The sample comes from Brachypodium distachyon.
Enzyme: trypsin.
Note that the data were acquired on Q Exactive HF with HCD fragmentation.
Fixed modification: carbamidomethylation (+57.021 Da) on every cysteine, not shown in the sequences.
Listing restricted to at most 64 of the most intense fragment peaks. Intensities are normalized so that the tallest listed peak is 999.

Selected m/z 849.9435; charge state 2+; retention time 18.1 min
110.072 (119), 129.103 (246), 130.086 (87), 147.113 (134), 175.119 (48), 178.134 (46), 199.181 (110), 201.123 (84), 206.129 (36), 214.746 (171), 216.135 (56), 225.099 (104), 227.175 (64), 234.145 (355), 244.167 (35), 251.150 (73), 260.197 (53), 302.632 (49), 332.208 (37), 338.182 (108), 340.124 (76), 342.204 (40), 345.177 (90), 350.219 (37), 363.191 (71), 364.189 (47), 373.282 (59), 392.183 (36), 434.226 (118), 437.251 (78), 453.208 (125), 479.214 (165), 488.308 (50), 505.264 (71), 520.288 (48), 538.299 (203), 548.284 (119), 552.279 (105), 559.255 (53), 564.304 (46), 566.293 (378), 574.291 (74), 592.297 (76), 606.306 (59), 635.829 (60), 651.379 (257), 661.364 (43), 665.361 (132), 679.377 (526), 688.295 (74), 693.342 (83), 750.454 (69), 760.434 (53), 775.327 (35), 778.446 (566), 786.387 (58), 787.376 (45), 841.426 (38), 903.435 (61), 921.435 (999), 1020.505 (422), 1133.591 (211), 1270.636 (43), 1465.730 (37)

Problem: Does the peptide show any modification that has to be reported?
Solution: No, none to report.

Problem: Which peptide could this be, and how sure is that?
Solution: LLDSHLVPMSTAAESK
Assignment confidence: 99%
Alternatives: -

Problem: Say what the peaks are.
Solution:
m/z 147.113: y1
m/z 234.145: y2
m/z 363.191: y3
m/z 434.226: y4
m/z 505.264: y5
m/z 606.306: y6
m/z 693.342: y7
m/z 921.435: y9
m/z 1020.505: y10
m/z 1133.591: y11
m/z 1270.636: y12
m/z 635.829: y12(2+)
m/z 227.175: b2
m/z 342.204: b3
m/z 566.293: b5
m/z 679.377: b6
m/z 778.446: b7
m/z 1465.730: b14
m/z 129.103: y1-H2O
m/z 130.086: y1-NH3
m/z 216.135: y2-H2O
m/z 345.177: y3-H2O
m/z 903.435: y9-H2O
m/z 548.284: b5-H2O
m/z 661.364: b6-H2O
m/z 760.434: b7-H2O
m/z 199.181: a2
m/z 538.299: a5
m/z 651.379: a6
m/z 750.454: a7
m/z 841.426: precursor-NH3(2+)
m/z 225.099: internal SH
m/z 251.150: internal HL
m/z 338.182: internal SHL
m/z 340.124: internal DSH
m/z 350.219: internal HLV
m/z 437.251: internal SHLV
m/z 453.208: internal LDSH
m/z 559.255: internal PMSTAA
m/z 110.072: imm(H)